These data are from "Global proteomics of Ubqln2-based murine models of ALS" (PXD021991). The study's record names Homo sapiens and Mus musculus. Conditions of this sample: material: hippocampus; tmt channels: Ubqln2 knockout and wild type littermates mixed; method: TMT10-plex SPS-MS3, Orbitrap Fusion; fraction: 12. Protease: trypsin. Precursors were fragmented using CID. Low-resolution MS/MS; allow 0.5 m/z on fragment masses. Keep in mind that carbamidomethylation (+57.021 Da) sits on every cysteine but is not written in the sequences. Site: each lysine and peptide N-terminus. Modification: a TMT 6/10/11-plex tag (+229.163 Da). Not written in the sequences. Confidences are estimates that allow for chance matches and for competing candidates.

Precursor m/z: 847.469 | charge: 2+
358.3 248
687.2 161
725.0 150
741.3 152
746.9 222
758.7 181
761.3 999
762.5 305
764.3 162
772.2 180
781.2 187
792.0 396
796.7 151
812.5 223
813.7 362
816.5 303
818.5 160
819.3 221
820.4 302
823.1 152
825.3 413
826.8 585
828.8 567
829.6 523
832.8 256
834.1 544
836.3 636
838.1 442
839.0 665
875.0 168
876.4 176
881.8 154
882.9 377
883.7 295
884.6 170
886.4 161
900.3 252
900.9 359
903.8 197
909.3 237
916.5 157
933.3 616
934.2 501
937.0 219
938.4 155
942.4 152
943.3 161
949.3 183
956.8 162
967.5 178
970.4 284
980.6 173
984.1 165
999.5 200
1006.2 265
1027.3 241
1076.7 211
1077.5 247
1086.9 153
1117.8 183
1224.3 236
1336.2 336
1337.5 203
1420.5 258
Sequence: QLFSIDVTTGEVR, probability 0.90
Matched intensity: 17%; Backbone bonds with an ion: 4 of 12; Protein: Protocadherin alpha C2 (Pcdhac2, Q91Y09); Neutral mass: 1692.923 Da; Residues whose order the peaks leave open: L2-I5, V7-E11, V12-R13
What each peak is: 761.3: y7; 933.3: b6; 838.1: p-H2O++; 1336.2: y12; 1420.5: b11; 876.4: y8; 687.2: b4-H2O; 818.5: b5